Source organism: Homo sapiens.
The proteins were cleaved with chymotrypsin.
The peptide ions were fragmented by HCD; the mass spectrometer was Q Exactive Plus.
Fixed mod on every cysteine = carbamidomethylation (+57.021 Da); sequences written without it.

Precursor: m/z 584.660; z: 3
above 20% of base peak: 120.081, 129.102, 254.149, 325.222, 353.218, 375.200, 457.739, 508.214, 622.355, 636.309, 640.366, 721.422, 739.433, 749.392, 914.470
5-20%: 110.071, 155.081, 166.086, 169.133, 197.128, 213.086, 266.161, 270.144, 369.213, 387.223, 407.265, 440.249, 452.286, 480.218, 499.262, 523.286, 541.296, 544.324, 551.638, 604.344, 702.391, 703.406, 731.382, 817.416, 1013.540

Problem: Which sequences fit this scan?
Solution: VPGVVSTVVPDSAHKLF
Confidence: 90%
Competing matches: PVGVVSTVVPDSAHKLF [5%]
The peaks leave doubt about the order of one residue pair.

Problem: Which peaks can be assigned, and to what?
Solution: 110.071 = imm. H, 120.081 = imm. F, 155.081 = internal PG, 166.086 = y1, 169.133 = a2, 197.128 = b2, 213.086 = internal PD, 254.149 = b3, 266.161 = internal HK, 325.222 = a4, 353.218 = b4, 387.223 = internal VVST, 407.265 = y3, 440.249 = internal PGVVS, 452.286 = b5, 457.739 = y8²⁺, 508.214 = internal PDSAH, 541.296 = internal PGVVST, 544.324 = y4, 551.638 = y16³⁺, 622.355 = b7-H2O, 636.309 = internal PDSAHK, 640.366 = b7, 702.391 = y6, 721.422 = b8-H2O, 739.433 = b8, 817.416 = y7, 914.470 = y8, 1013.540 = y9